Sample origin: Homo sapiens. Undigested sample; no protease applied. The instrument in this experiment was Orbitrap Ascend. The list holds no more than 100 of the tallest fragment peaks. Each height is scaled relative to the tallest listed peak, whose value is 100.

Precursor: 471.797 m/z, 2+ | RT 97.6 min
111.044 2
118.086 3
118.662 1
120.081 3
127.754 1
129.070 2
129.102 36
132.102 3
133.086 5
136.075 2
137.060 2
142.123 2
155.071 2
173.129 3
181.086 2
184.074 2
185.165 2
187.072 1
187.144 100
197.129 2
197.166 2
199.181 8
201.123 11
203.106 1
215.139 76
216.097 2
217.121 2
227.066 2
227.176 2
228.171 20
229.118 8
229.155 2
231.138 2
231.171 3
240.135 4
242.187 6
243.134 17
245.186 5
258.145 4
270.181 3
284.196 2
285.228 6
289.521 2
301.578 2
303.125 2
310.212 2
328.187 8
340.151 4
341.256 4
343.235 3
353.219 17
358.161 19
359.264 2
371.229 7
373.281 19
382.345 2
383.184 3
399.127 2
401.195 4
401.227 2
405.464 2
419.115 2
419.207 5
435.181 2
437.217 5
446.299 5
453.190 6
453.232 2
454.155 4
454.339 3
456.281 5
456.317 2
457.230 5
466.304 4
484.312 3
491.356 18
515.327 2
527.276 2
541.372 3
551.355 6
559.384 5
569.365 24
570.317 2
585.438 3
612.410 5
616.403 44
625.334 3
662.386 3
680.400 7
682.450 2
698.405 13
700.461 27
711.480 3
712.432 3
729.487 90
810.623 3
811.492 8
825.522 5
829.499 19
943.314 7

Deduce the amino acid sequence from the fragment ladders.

The precursor at m/z 471.797 with charge 2+ has a neutral mass of 941.579 Da.

y series, reading in from the C-terminus, initial value water plus a proton (19.018):
y1 132.102: +113.084 = L/I
y2 245.186: +113.084 = L/I
y3 373.281: +128.095 = K
y5 585.438: +212.157 = possibly L/I + V
y6 700.461: +115.023 = D
y7 829.499: +129.038 = E
MH+ - last y ion: 113.09 = L/I

b ions read from the N-terminal end; the starting point is a proton (1.007):
b2 243.134: +242.127 = possibly E + L/I, or K + N
b3 358.161: +115.027 = D
b5 570.317: +212.156 = possibly L/I + V
b6 698.405: +128.088 = K
b7 811.492: +113.087 = L/I
Beyond the last b ion, up to the whole peptide (MH+, less water): 113.08 = L/I

So far the sequence reads LED[212.156 Da]KLL, with masses in place of the unread parts. Leu and Ile weigh the same, so both are written L.

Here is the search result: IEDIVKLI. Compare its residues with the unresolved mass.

212.156 Da is IV, whose residues add up to 212.152.
Whole peptide: calculated 941.580 Da, measured 941.579.

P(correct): 99%
Peak assignments: a2 = 215.14, y6 = 700.46, y7 = 829.50, y3 = 373.28, b3 = 358.16, b2 = 243.13, b6 = 698.41, b7 = 811.49, int DIV = 328.19, b6-H2O = 680.40, y2 = 245.19, int DIVK = 456.28, int EDIV = 457.23, int IVK = 341.26, b3-H2O = 340.15, y4-H2O = 454.34, y1 = 132.10, y5 = 585.44, y6-H2O = 682.45, y2-H2O = 227.18, b5 = 570.32, b4-H2O = 453.23
Likely also present: TLIGLSIKV (2+, m/z 472.31): y1 = 118.09, y3 = 359.26, y4 = 446.30, y5 = 559.38, y6 = 616.40, y7 = 729.49